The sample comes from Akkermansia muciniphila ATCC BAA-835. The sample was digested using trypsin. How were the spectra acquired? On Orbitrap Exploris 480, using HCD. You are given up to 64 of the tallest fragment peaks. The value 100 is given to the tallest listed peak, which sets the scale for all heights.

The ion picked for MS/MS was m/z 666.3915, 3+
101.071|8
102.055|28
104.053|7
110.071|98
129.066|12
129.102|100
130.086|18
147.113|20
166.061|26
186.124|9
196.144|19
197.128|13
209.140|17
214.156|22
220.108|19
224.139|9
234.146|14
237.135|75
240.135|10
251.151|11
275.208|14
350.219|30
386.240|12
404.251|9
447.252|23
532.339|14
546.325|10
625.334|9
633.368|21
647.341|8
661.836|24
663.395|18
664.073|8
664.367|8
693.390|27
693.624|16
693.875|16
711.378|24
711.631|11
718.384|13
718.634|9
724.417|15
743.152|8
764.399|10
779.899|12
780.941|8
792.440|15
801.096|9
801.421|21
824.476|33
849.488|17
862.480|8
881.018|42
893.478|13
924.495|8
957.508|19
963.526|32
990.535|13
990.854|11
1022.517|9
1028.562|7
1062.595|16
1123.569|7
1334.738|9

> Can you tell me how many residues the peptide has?
It has 20 residues.

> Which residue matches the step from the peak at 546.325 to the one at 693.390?
Spacing 147.065 -> phenylalanine (F), residue mass 147.068.

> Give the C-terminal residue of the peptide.
Lysine (K).

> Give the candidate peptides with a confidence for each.
VHLSILSGKVNGVFVGGVSK (prob. 0.99)

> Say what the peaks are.
immonium H = 110.071, y1-H2O = 129.102, y1-NH3 = 130.086, y1 = 147.113, internal GK = 186.124, a2 = 209.140, y2 = 234.146, b2 = 237.135, internal HL = 251.151, b3 = 350.219, internal LSGK = 386.240, y5 = 447.252, y6 = 546.325, y19^3+ = 633.368, y7 = 693.390, y15^2+ = 724.417, y17^2+ = 824.476, y9 = 849.488, y18^2+ = 881.018, y10 = 963.526, y11 = 1062.595, y14 = 1334.738